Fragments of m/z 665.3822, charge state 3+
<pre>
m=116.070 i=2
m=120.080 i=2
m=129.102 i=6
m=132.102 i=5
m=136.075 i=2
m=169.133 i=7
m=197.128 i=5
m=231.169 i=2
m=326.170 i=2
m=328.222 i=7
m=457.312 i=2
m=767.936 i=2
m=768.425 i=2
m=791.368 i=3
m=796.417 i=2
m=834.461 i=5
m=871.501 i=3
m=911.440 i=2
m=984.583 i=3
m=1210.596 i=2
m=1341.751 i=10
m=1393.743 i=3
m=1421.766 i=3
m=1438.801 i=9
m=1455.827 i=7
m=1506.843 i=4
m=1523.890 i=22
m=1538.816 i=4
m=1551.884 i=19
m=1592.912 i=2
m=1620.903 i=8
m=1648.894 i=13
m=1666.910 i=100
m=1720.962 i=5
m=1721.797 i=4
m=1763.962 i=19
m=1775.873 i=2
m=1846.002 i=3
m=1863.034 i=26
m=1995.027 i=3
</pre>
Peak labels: y1+ (132.102) | int. PV-CO (169.133) | int. PV (197.128) | y2+ (231.169) | int. PLD (326.170) | y3+ (328.222) | b4+ (457.312) | b13-NH3++ (767.936) | b7+ (871.501) | b8+ (984.583) | b11+ (1341.751) | b12-NH3+ (1421.766) | b12+ (1438.801) | a13+ (1523.890) | b13+ (1551.884) | b14-H2O+ (1648.894) | b14+ (1666.910) | b15+ (1763.962) | b16-NH3+ (1846.002) | b16+ (1863.034)
Putative peptide: KSLKWLDLKDNPLDPVL, probability 99%
Mods: none | Molecular formula: C93H152N22O26 | Explained intensity: 79% | Backbone bonds with an ion: 9 of 16 | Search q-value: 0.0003 | Organism: Bos taurus | Observed mass: 1993.125 Da | Stretches of unproven order: K1-K4, W5-D7, K9-N11

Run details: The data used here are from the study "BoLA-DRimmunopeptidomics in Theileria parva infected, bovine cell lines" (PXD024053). Source organism: Bos taurus. Which protease was used? None; the peptides were measured undigested.